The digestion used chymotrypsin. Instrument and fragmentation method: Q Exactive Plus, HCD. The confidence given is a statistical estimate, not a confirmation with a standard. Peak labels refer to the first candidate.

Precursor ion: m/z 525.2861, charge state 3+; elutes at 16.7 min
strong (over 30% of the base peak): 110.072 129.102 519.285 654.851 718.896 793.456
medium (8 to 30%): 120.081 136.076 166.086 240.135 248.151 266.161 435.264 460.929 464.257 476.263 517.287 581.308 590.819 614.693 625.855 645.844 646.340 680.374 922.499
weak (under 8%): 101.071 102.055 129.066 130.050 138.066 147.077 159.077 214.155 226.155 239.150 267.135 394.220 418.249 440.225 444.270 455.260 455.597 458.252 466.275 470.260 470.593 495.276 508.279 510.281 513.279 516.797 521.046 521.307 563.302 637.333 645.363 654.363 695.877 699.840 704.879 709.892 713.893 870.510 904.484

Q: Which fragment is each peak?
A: 101.071 [imm. Q], 110.072 [imm. H], 120.081 [imm. F], 159.077 [internal-GT], 166.086 [y1], 248.151 [b2-H2O], 266.161 [b2], 267.135 [y2], 394.220 [b3], 418.249 [b7++], 519.285 [parent-H2O+++], 590.819 [y11++], 625.855 [b11++], 645.363 [b12-H2O++], 645.844 [b12-NH3++], 646.340 [y12-NH3++], 654.363 [b12++], 654.851 [y12++], 695.877 [b13-H2O++], 704.879 [b13++], 709.892 [y13-H2O++], 718.896 [y13++]

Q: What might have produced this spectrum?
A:
1. HKQITARATKDGTF (confidence 99%)

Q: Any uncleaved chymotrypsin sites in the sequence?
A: The peptide contains none.

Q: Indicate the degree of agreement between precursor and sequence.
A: Error -0.5 ppm vs. calculated m/z 525.2864.

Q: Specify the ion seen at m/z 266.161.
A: That peak, m/z 266.161, is b2: the first 2 residues (HK), charge 1+.

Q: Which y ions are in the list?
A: y1, y2, y11, y12 and y13.